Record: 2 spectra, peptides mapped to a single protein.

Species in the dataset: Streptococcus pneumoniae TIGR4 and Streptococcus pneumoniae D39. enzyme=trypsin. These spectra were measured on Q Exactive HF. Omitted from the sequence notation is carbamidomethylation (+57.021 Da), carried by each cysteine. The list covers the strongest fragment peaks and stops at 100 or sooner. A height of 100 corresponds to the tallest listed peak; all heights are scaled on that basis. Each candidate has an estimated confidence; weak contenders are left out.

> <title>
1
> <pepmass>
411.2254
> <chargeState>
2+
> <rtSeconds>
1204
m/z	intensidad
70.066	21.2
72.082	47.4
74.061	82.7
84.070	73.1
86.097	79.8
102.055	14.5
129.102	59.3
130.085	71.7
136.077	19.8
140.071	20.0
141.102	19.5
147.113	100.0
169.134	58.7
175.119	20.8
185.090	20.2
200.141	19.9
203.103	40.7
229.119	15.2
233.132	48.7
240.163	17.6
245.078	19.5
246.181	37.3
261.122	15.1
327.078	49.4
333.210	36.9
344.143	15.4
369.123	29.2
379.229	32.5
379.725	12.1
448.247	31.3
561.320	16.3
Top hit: M(+15.99)LIDSVK
Assignment confidence: near certain
Ions assigned:
147.113: y1
246.181: y2
333.210: y3
448.247: y4
561.320: y5
261.122: b2
129.102: y1-H2O
130.085: y1-NH3
233.132: a2
229.119: int ID
72.082: imm(V)
86.097: imm(L/I)

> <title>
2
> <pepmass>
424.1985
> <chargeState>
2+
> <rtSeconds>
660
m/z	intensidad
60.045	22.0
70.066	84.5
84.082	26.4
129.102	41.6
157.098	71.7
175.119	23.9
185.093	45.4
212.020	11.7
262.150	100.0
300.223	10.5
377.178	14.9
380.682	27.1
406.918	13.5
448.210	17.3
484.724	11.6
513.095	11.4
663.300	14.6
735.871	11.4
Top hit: SPSQADSR
Assignment confidence: near certain
Ions assigned:
175.119: y1
262.150: y2
377.178: y3
448.210: y4
663.300: y6
380.682: y7 2+
185.093: b2
60.045: a1
157.098: a2
70.066: imm(P)

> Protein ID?
Oligopeptide transport system permease protein AmiC (amiC, P0A4M7, Streptococcus pneumoniae).

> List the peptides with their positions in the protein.
SPSQADSR (249-256), MLIDSVK (448-454).

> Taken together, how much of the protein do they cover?
The protein has 498 residues and they cover 15 of them (3%).